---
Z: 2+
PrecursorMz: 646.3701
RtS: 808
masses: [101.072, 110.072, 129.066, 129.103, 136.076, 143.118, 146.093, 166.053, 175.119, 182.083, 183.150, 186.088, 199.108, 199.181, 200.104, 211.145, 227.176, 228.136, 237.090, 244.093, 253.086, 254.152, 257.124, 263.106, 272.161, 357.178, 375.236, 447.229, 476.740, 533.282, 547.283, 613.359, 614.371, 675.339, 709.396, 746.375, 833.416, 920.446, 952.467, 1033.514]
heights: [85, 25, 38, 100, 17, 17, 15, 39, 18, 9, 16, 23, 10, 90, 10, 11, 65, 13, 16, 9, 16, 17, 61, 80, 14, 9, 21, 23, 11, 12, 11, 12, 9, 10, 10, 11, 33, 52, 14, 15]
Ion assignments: 166.053 = y1; 199.181 = a2; 227.176 = b2; 253.086 = y2; 357.178 = internal-INE; 476.740 = y8++; 533.282 = y9++; 614.371 = p-CH4SO++; 709.396 = y6; 952.467 = y8
Proposed peptide: ILINEKKISSM(ox)
Match confidence: 99%
Mods: oxidation on M11
Molecular formula: C56H102N14O18S
Monoisotopic mass: 1290.7217 Da
Explained intensity: 26%
Bonds covered: 5 of 10
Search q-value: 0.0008
From protein: Chaperonin GroEL (groEL, A0A0K2G9S5)
Residues: 219-229

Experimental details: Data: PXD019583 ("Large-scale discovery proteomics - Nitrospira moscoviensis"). This one is from Nitrospira moscoviensis. Recorded for this sample: strain: M-1; genome: NZ_CP011801.1; material: cells; medium: NOB mineral salts medium with nitrite; setting: membrane bioreactor, steady state; extract: membrane protein fraction (DDM solubilised). The protease used was chymotrypsin. The spectra were recorded on Q Exactive.